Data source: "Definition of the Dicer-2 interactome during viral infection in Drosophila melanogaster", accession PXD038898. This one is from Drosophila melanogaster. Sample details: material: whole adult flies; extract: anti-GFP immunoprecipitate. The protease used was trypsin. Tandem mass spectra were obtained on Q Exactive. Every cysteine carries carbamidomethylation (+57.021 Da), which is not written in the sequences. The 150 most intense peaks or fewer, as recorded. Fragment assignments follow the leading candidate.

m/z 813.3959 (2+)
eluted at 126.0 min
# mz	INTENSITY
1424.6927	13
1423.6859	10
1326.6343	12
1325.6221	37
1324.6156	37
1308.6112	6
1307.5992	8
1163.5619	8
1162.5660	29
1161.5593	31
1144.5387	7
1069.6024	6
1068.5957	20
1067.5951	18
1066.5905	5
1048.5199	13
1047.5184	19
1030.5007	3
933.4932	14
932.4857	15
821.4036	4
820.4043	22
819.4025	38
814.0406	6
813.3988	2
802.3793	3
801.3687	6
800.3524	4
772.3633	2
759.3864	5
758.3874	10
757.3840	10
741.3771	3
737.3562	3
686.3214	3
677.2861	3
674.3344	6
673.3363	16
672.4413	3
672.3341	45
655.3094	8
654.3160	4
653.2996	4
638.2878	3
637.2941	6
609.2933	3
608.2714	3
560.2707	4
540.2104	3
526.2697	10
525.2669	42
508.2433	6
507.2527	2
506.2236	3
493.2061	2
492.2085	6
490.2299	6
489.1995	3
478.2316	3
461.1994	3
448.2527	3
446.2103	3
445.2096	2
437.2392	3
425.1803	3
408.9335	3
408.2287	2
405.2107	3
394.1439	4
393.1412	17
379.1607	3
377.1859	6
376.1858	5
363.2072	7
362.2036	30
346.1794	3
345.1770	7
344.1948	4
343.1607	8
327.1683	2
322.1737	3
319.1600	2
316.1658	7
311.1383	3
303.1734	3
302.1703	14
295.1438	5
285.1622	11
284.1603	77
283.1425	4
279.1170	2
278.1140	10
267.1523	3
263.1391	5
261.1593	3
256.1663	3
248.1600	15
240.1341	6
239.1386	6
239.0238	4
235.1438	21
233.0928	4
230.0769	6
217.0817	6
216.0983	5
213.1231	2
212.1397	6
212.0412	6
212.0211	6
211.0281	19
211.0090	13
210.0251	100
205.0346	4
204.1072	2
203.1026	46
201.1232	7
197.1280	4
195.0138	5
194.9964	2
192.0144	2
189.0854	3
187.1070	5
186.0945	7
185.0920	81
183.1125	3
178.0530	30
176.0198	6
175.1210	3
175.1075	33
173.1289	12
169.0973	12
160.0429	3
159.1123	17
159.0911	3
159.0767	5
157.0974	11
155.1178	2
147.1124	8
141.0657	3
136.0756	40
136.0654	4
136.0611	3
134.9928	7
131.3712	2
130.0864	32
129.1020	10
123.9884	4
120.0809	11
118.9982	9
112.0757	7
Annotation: 120.0809 = immonium F, 129.1020 = y1-H2O+, 130.0864 = y1-NH3+, 136.0756 = immonium Y, 147.1124 = y1+, 173.1289 = internal-TV-CO, 175.1075 = a2+, 183.1125 = internal-TV-H2O, 185.0920 = b2-H2O+, 186.0945 = b2-H2O+ isotope, 201.1232 = internal-TV, 203.1026 = b2+, 204.1072 = b2+ isotope, 216.0983 = internal-NT, 230.0769 = internal-ND, 235.1438 = internal-VY-CO, 248.1600 = y2+, 261.1593 = internal-LF, 263.1391 = internal-VY, 278.1140 = internal-YN, 279.1170 = internal-YN isotope, 283.1425 = internal-FY-CO, 284.1603 = b3-H2O+, 285.1622 = b3-H2O+ isotope, 295.1438 = internal-FF, 302.1703 = b3+, 303.1734 = b3+ isotope, 311.1383 = internal-FY, 343.1607 = internal-NDL, 344.1948 = y3-H2O+, 345.1770 = y3-NH3+, 346.1794 = y3-NH3+ isotope, 362.2036 = y3+, 363.2072 = y3+ isotope, 376.1858 = internal-DLF, 379.1607 = internal-YNT, 393.1412 = internal-YND, 394.1439 = internal-YND isotope, 408.2287 = internal-LFF, 425.1803 = internal-FYN, 478.2316 = internal-TVYN, 490.2299 = internal-NDLF, 492.2085 = internal-VYND, 506.2236 = internal-YNDL, 507.2527 = y4-H2O+, 508.2433 = y4-NH3+, 525.2669 = y4+, 526.2697 = y4+ isotope, 655.3094 = y5-NH3+, 672.3341 = y5+, 673.3363 = y5+ isotope, 674.3344 = y5+ 2nd isotope, 813.3988 = prec++, 819.4025 = y6+, 820.4043 = y6+ isotope, 821.4036 = y6+ 2nd isotope, 932.4857 = y7+, 933.4932 = y7+ isotope, 1047.5184 = y8+, 1048.5199 = y8+ isotope, 1144.5387 = y9-NH3+, 1161.5593 = y9+, 1162.5660 = y9+ isotope, 1163.5619 = y9+ 2nd isotope, 1307.5992 = y10-NH3+, 1308.6112 = y10-NH3+ isotope, 1324.6156 = y10+, 1325.6221 = y10+ isotope, 1326.6343 = y10+ 2nd isotope, 1423.6859 = y11+, 1424.6927 = y11+ isotope
Possible peptides:
1. TTVYNDLFFYNTK - 99%
Modifications: none; Formula: C77H108N16O23; Monoisotopic mass: 1624.7773 Da; Mass error: -0.0 ppm; Bond coverage: 11 of 12; From protein: LD47970p (anon-WO0172774.58, Q9VTZ7); Residues: 96-108; Organism: Drosophila melanogaster; Precursor neutral mass: 1624.777 Da; Order taken from the database: none